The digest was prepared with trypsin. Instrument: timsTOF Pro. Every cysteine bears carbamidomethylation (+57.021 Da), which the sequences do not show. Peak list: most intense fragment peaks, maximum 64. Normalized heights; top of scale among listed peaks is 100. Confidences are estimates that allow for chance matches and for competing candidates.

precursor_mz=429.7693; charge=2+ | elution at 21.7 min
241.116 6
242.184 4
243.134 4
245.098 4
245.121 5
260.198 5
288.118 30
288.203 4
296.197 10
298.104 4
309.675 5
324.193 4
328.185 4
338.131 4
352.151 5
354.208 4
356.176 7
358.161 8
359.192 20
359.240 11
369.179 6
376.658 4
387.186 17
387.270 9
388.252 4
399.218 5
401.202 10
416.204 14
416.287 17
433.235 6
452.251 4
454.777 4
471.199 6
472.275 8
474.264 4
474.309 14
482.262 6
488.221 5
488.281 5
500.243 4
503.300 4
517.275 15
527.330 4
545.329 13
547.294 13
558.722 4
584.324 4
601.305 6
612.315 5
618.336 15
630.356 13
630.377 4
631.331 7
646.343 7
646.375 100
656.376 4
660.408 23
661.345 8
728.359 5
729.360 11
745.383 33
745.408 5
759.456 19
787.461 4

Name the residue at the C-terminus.
The residue is lysine (K).

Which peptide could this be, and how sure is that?
1. VITEGVIK: 99%

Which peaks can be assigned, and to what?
{"242.184": "y_2-H2O", "260.198": "y_2", "288.118": "TEG internal", "296.197": "b_3-H2O", "387.186": "TEGV internal", "401.202": "ITEG internal", "416.287": "y_4", "482.262": "b_5-H2O", "545.329": "y_5", "646.375": "y_6", "759.456": "y_7"}

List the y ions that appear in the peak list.
y2, y4, y5, y6 and y7.

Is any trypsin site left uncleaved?
No site was missed.

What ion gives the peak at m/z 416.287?
What appears at m/z 416.287 is y_4, namely the last 4 residues (GVIK), charge 1+.

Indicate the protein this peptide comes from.
HlyD family secretion protein (BruAb1_0317, Q57F67), residues 359 to 366.